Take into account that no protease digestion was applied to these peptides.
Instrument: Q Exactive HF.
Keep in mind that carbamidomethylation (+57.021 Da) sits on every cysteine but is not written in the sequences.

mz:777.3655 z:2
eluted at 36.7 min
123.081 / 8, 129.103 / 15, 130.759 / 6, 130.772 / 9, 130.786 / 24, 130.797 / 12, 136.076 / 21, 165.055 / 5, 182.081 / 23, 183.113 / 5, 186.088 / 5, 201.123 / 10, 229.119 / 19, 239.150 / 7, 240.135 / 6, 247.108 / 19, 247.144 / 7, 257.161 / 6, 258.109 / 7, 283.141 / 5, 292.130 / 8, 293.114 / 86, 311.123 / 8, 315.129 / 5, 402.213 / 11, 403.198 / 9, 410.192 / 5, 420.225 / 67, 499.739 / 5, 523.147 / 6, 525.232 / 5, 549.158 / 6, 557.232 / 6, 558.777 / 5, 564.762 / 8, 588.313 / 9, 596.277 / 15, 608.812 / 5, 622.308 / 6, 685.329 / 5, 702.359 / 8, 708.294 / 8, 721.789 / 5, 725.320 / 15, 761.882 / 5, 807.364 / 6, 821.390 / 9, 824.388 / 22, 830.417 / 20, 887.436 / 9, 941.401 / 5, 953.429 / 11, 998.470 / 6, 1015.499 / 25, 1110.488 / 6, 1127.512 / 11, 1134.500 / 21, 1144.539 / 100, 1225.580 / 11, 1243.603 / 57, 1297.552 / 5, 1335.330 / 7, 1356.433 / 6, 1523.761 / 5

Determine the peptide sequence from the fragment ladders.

Neutral precursor mass: 1552.716 Da, from m/z 777.3655 at charge 2+.

y ions read from the C-terminal end; the starting point is water plus a proton (19.018):
y1 182.081: +163.063 = Y
y2 311.123: +129.042 = E
y3 410.192: +99.069 = V
y? 1134.500: +724.308 = a stretch of undetermined residues
Going from the last y ion to the whole peptide (MH+): 419.22 = a stretch of undetermined residues

b ions read from the N-terminal end; the starting point is a proton (1.007):
b2 257.161: +256.154 = a gap consistent with K + Q
b3 420.225: +163.064 = Y
b5 588.313: +168.088 = a gap consistent with A + P
b6 702.359: +114.046 = N
b7 830.417: +128.058 = Q
b8 887.436: +57.019 = G
b9 1015.499: +128.063 = Q
b10 1144.539: +129.040 = E
b11 1243.603: +99.064 = V
Taking water and the last b ion from MH+ leaves 292.11 = a gap consistent with E + Y

Together the steps give [256.154 Da]Y[168.088 Da]NQGQEVEY, with each open stretch written as its mass.

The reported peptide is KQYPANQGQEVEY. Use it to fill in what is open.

KQ accounts for the 256.154 gap (calc. 256.154).
PA accounts for the 168.088 gap (calc. 168.090).
Total: 1552.716 Da calculated, 1552.716 Da from the precursor.

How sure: near certain, 99%
Ion assignments:
1144.54  b10+
293.11  y2-H2O+
420.23  b3+
1243.60  b11+
1015.50  b9+
182.08  y1+
136.08  immonium Y
1134.50  y10+
830.42  b7+
229.12  int. EV
596.28  int. PANQGQ
1127.51  b10-NH3+
402.21  b3-H2O+
201.12  int. EV-CO
887.44  b8+
403.20  b3-NH3+
588.31  b5+
311.12  y2+
292.13  int. QY
702.36  b6+
258.11  int. QE
239.15  b2-H2O+
998.47  b9-NH3+
622.31  b11++
240.14  b2-NH3+
257.16  b2+
685.33  b6-NH3+
283.14  int. PAN
410.19  y3+
499.74  b9-NH3++
186.09  int. AN
315.13  int. GQE